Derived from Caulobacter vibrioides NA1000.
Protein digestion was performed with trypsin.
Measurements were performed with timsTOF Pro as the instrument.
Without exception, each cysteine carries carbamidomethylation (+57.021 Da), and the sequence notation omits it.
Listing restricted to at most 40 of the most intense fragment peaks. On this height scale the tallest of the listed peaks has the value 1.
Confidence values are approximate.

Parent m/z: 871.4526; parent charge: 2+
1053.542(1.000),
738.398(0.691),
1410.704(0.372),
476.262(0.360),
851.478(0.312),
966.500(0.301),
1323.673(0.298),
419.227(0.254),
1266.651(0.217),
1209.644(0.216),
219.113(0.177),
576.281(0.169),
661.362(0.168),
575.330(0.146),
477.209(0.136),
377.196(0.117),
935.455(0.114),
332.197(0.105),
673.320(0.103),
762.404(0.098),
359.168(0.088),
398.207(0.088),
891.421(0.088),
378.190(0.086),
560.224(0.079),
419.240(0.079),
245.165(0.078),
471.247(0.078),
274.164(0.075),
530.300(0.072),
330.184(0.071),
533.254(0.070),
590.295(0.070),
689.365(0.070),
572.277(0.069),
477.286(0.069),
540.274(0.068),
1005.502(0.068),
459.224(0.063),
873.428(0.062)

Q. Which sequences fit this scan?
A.
1. AFISGGGVSDIYVVMAR [0.99]

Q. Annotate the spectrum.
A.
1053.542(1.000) y9,
738.398(0.691) y6,
1410.704(0.372) y14,
476.262(0.360) y4,
851.478(0.312) y7,
966.500(0.301) y8,
1323.673(0.298) y13,
419.227(0.254) b4,
1266.651(0.217) b13,
1209.644(0.216) y11,
219.113(0.177) b2,
576.281(0.169) ?,
661.362(0.168) a8,
575.330(0.146) y5,
477.209(0.136) ?,
377.196(0.117) y3,
935.455(0.114) ?,
332.197(0.105) b3,
673.320(0.103) ?,
762.404(0.098) y15++,
359.168(0.088) ?,
398.207(0.088) ?,
891.421(0.088) b10,
378.190(0.086) ?,
560.224(0.079) ?,
419.240(0.079) ?,
245.165(0.078) ?,
471.247(0.078) ?,
274.164(0.075) ?,
530.300(0.072) ?,
330.184(0.071) internal VVM,
533.254(0.070) ?,
590.295(0.070) b7,
689.365(0.070) b8,
572.277(0.069) b7-H2O,
477.286(0.069) ?,
540.274(0.068) ?,
1005.502(0.068) ?,
459.224(0.063) ?,
873.428(0.062) b10-H2O

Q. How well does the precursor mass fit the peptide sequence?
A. Since the calculated m/z is 871.4507, the error works out to +2.2 ppm.

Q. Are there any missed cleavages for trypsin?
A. Zero.